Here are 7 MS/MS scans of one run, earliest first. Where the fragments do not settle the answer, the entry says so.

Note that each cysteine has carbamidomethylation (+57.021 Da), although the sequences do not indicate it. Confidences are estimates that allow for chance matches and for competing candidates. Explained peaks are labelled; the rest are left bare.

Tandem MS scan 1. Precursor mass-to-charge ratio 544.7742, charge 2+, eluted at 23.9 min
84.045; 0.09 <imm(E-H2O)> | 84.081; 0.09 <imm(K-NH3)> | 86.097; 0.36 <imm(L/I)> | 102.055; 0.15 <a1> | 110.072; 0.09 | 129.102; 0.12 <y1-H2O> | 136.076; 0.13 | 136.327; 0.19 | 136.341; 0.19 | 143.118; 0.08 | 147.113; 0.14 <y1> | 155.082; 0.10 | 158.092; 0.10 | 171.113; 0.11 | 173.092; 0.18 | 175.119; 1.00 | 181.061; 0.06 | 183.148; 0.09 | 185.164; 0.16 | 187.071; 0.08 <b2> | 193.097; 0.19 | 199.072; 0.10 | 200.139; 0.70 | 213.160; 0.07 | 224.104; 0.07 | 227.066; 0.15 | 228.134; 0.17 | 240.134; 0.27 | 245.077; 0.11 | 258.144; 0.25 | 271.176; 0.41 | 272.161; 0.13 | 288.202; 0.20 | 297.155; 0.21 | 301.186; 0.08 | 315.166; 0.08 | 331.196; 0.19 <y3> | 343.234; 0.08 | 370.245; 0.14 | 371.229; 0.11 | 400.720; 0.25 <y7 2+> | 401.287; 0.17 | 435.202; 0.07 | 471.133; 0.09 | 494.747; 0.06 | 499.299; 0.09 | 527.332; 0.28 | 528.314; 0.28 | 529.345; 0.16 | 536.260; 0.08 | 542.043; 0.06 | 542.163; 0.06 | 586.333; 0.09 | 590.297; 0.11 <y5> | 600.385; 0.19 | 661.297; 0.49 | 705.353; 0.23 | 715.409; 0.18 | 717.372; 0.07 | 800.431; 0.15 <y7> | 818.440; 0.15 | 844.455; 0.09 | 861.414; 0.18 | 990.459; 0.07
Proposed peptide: EGTPICVPSK selected as M+1 (55%)

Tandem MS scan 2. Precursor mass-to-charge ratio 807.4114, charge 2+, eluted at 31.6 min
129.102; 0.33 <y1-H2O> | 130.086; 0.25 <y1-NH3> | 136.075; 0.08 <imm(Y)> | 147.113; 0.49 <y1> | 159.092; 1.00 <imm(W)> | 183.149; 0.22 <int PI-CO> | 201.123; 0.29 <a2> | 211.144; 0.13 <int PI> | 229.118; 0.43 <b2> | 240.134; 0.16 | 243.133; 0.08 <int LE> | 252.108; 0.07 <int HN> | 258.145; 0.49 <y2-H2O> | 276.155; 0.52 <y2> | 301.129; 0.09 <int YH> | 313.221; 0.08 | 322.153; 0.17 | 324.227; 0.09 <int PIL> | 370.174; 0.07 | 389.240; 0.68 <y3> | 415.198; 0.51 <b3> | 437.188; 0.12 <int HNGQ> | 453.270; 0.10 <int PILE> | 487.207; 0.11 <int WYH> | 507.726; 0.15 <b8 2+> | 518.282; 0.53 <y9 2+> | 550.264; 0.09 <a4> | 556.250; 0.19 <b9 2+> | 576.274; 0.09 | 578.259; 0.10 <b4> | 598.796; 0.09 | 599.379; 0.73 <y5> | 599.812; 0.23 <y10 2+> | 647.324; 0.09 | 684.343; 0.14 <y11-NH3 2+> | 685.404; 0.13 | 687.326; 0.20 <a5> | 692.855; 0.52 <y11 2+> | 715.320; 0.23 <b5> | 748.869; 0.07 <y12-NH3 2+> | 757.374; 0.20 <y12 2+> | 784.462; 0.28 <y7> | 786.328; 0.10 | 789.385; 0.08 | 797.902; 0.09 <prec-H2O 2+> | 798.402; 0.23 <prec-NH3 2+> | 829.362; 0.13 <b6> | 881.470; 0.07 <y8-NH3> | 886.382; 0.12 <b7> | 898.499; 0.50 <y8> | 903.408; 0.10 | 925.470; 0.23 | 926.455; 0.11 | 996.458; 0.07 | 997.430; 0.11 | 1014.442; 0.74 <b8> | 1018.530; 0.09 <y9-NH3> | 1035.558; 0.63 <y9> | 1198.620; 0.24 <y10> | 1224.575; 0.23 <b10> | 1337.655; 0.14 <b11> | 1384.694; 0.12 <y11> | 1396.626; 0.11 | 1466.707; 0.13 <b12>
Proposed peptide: VEWYHNGQPILEK selected as M+1 (99%)
Mods: none
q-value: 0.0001

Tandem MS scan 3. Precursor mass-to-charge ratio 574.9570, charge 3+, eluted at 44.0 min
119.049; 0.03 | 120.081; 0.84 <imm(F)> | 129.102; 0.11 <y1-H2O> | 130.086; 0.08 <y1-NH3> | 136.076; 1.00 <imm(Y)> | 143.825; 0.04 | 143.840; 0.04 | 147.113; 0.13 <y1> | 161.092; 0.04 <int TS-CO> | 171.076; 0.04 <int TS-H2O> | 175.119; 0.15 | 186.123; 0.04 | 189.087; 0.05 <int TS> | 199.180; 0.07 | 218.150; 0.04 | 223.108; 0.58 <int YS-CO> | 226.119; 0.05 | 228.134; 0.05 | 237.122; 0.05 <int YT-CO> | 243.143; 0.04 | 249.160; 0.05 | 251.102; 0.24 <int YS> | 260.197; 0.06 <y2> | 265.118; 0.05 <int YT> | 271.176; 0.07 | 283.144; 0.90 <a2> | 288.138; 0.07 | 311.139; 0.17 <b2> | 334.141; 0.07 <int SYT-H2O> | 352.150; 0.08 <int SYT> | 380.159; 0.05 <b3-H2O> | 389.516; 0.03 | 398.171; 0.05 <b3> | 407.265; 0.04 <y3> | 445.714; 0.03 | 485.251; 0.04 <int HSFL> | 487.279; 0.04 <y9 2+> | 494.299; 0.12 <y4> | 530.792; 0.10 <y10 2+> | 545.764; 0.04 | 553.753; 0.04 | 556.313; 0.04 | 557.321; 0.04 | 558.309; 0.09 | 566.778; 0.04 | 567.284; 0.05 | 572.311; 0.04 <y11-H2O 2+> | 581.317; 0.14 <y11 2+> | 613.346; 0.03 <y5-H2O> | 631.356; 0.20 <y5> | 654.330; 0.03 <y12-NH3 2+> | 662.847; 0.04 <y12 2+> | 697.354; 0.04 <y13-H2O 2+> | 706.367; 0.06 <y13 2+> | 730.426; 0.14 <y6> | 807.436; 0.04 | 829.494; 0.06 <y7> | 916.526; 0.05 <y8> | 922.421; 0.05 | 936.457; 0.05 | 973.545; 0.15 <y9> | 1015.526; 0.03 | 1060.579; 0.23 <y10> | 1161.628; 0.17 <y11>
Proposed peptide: FYSYTSGSVVHSFLK selected as M+1 (99%)
Mods: none
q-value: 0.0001

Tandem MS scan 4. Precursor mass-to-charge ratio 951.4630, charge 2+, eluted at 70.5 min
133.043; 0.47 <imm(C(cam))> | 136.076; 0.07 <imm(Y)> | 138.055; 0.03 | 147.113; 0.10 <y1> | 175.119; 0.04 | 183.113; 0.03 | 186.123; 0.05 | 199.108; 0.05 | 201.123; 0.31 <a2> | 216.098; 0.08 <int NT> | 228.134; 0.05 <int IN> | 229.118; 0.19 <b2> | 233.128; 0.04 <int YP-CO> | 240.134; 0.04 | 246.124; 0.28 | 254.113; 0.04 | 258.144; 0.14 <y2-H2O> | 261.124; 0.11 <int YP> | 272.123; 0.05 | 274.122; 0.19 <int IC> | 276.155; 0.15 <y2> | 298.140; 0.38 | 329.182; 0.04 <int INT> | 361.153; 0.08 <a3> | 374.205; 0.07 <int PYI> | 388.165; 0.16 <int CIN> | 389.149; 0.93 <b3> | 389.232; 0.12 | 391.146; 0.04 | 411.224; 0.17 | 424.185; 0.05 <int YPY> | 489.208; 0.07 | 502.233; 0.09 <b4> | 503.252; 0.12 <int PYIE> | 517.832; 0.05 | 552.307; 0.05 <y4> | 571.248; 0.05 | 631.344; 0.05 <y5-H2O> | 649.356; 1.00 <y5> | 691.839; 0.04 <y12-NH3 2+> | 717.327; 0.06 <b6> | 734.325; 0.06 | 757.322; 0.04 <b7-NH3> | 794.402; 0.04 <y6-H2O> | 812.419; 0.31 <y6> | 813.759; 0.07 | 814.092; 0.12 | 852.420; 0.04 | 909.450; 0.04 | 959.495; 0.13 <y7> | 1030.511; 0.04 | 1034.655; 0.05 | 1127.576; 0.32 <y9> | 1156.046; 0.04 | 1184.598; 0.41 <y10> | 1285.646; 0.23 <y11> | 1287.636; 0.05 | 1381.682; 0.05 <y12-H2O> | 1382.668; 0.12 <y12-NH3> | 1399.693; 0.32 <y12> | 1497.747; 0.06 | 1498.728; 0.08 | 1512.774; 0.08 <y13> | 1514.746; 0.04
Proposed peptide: DICINTGPAFYPYIEK selected as M+1 (99%)
Mods: only the fixed ones
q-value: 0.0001

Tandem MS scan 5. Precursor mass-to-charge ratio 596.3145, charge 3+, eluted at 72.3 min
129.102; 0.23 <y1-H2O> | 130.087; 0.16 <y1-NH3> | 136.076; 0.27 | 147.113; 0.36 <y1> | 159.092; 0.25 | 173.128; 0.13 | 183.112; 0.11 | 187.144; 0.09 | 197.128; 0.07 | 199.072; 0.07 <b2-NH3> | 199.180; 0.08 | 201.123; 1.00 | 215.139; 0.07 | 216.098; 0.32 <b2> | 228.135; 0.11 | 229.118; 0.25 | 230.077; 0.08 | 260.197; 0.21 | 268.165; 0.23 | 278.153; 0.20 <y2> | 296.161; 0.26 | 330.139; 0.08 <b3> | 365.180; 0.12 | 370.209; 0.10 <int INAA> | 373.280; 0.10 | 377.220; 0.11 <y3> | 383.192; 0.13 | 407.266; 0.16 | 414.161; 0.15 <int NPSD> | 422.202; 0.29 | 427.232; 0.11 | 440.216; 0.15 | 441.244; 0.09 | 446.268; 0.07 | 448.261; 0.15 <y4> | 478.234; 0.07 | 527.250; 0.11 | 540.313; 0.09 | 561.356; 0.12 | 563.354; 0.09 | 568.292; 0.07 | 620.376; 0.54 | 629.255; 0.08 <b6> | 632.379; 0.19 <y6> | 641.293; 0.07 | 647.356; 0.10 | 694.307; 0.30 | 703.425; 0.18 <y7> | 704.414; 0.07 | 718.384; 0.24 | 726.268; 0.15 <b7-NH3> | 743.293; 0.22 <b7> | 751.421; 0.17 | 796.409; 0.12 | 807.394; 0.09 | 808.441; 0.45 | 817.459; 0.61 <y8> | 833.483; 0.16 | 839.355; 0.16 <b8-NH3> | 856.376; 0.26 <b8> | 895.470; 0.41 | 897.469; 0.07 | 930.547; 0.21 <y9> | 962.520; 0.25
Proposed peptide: SQNPSDNIINAAIAVMK selected as M+1 (99%)
Mods: none
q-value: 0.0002

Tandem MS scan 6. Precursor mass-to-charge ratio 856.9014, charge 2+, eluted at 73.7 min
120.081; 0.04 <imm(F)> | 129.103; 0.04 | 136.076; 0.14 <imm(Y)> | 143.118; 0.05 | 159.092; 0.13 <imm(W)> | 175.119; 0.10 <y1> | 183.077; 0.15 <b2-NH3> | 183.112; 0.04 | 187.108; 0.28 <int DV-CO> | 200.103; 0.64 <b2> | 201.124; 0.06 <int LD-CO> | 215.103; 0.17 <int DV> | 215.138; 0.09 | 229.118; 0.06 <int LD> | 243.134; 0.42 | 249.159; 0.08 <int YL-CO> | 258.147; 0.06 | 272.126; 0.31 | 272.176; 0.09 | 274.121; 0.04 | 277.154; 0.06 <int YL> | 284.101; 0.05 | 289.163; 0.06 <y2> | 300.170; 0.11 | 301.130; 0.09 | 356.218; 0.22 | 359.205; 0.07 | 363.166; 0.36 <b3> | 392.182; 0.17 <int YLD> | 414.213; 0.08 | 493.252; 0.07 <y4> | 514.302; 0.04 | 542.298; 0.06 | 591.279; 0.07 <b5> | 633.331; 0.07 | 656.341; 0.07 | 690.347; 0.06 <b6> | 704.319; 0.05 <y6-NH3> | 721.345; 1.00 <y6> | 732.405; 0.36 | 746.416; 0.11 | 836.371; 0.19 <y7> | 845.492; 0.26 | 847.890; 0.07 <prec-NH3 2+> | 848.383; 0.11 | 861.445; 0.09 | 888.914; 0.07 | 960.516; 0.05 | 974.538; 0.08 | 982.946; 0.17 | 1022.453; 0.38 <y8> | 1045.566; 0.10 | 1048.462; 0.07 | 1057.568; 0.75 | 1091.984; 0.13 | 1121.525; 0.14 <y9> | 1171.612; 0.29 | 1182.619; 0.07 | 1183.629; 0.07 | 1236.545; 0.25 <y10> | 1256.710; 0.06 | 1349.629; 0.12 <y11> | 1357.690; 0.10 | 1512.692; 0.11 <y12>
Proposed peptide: AQYLDVWDPMGFNR selected as M+1 (99%)
Mods: none
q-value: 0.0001

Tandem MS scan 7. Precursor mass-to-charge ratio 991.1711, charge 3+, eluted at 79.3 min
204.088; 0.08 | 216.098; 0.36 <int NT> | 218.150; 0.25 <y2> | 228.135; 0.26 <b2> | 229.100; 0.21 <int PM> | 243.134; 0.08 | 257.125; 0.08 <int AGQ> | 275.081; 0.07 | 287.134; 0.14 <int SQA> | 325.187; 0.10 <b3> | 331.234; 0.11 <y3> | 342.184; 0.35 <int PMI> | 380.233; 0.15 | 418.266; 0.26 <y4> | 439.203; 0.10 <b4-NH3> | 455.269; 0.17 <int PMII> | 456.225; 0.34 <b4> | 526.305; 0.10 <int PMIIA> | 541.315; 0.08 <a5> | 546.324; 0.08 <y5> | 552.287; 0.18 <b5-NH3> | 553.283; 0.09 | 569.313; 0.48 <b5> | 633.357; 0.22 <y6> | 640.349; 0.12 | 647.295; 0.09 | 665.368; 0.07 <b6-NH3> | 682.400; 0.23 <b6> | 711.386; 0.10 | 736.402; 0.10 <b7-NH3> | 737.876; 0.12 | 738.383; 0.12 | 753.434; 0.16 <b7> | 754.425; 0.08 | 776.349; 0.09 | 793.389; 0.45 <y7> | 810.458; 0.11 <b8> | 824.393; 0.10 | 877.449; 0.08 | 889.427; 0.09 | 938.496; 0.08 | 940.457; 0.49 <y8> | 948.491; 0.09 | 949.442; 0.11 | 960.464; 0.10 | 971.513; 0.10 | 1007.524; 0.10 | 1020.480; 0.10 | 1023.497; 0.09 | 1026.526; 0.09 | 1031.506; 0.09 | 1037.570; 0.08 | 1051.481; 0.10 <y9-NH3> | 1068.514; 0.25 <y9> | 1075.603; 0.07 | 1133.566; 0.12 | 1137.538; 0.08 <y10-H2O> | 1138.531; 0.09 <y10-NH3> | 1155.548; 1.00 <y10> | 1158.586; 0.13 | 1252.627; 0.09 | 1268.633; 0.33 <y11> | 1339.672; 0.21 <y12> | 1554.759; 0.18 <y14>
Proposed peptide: LNPMIIAGQVNTYSQAISQFCSQSLAK selected as M+2 (98%)
Mods: only the fixed ones
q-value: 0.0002

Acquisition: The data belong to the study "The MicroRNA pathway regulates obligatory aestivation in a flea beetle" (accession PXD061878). The sample under study is from Psylliodes chrysocephalus. Experimental condition: material: whole body, adult females (pool of 4). Proteolysis: trypsin. Run on Q Exactive, fragmented with HCD.